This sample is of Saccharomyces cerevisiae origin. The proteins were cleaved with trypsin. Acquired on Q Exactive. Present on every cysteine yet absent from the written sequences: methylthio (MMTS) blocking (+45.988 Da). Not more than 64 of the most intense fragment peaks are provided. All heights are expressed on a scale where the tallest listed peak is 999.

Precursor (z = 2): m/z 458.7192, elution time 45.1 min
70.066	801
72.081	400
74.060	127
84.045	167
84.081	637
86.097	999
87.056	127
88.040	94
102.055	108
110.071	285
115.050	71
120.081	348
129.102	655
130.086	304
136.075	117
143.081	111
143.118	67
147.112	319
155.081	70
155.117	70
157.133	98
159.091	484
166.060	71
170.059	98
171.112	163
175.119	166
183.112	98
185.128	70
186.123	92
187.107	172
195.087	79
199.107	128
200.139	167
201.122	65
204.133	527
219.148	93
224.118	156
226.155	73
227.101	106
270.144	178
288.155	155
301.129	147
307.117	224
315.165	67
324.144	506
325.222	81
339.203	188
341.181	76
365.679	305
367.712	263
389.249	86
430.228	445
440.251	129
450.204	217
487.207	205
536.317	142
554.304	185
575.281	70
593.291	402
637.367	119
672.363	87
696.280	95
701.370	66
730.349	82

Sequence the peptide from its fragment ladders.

The uncharged mass of the precursor at m/z 458.7192 (2+) is 915.424 Da.

y series read C-terminus first; origin at water plus a proton (19.018):
y1 147.112: +128.094 = K
y2 204.133: +57.021 = G
y4 430.228: +226.095 = possibly E + P
y5 593.291: +163.063 = Y
y6 730.349: +137.058 = H
From the last y ion to the intact peptide (MH+): 186.08 = W

b ladder (N-terminus first), start = proton (1.007):
b2 324.144: +323.137 = possibly H + W
b3 487.207: +163.063 = Y

What the steps support is WHY<gap 226.095>GK; they leave the rest open.

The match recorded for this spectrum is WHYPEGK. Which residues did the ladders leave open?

226.095 Da is PE, whose residues add up to 226.095.
Total: 915.424 Da calculated, 915.424 Da from the precursor.

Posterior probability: 99%
Identified fragments: 147.112 = y1, 204.133 = y2, 430.228 = y4, 593.291 = y5, 730.349 = y6, 365.679 = y6^2, 324.144 = b2, 487.207 = b3, 129.102 = y1-H2O, 130.086 = y1-NH3, 186.123 = y2-H2O, 187.107 = y2-NH3, 315.165 = y3-H2O, 575.281 = y5-H2O, 450.204 = p-NH3^2, 70.066 = immonium P, 84.045 = immonium E-H2O, 84.081 = immonium K-NH3, 102.055 = immonium E, 110.071 = immonium H, 136.075 = immonium Y, 159.091 = immonium W